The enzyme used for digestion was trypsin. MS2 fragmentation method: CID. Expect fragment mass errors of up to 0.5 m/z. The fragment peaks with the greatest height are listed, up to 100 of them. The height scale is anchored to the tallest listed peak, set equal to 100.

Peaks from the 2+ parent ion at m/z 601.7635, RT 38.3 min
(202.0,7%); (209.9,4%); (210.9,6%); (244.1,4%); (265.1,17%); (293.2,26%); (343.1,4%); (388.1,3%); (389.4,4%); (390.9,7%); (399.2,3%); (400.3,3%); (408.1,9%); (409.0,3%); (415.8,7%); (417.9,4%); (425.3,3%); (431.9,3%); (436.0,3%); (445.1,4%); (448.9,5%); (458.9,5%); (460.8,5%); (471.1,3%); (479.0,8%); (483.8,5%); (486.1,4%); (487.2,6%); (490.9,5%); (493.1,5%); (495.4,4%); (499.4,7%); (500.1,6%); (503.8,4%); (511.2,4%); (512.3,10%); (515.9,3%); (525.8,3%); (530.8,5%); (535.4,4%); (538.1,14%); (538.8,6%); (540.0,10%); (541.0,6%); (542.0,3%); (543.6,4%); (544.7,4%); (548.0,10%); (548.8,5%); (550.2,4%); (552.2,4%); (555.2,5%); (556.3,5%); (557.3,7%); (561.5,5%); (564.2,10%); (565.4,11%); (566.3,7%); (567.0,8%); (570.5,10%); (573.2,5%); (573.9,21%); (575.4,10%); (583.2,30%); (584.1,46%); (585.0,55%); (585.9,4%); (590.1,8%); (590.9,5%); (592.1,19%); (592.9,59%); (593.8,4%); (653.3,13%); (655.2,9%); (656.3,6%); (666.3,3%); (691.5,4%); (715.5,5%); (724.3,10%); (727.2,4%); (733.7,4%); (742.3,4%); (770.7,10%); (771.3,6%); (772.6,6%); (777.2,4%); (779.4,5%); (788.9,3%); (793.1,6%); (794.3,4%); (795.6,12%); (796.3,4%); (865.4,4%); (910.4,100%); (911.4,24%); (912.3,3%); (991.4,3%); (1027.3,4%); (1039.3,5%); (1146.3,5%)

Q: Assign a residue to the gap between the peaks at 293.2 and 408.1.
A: The peaks are 114.9 apart, matching aspartate (D) with residue mass 115.0.

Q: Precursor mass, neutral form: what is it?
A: (m/z − 1.00728) × 2 = 1201.512 Da.

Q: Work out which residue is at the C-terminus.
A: K = lysine.

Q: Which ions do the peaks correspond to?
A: 910.4 is y8 | 592.9 is precursor-H2O 2+ | 293.2 is b2 | 911.4 is y8 isotope | 265.1 is a2 | 653.3 is y5 | 795.6 is y7 | 724.3 is y6 | 408.1 is b3 | 550.2 is b5 | 409.0 is b3 isotope | 425.3 is y3

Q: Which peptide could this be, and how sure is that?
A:
1. YEDAADLYDK: confident, 99%

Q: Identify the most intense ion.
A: Peak at m/z 910.4, assigned y8: the last 8 residues (DAADLYDK), charge 1+.